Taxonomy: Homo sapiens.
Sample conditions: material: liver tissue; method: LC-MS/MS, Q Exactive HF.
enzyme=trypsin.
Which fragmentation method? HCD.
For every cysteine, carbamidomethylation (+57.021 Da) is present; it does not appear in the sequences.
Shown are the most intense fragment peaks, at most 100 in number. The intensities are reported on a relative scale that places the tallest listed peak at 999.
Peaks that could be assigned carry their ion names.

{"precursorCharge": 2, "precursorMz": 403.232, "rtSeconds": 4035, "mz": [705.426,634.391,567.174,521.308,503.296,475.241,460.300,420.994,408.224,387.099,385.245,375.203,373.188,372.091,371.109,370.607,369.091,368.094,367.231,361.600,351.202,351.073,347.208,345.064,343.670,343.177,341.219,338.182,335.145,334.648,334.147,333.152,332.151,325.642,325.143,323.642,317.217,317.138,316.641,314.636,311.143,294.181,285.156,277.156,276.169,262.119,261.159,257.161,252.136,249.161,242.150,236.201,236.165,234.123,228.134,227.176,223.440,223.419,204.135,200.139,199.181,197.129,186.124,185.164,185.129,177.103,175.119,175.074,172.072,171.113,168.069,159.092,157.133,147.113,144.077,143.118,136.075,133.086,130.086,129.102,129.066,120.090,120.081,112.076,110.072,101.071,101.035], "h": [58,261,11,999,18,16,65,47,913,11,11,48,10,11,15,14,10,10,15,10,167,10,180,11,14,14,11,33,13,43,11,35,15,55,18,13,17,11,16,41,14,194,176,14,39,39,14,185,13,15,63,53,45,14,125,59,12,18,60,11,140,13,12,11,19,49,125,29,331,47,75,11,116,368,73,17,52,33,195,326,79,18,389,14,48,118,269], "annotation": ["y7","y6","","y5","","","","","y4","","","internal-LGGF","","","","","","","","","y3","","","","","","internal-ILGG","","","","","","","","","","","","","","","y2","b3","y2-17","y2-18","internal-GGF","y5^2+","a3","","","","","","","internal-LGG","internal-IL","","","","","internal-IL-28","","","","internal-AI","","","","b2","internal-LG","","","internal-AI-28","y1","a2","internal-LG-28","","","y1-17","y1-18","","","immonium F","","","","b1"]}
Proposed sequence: [Carbamyl]-GAILGGFK [very high]
Share of listed intensity explained: 75%
Bonds covered: 7 of 7
Protein: Alcohol dehydrogenase 1A (ADH1A, P07327)
Location: 317-324
Measured neutral mass: 804.449 Da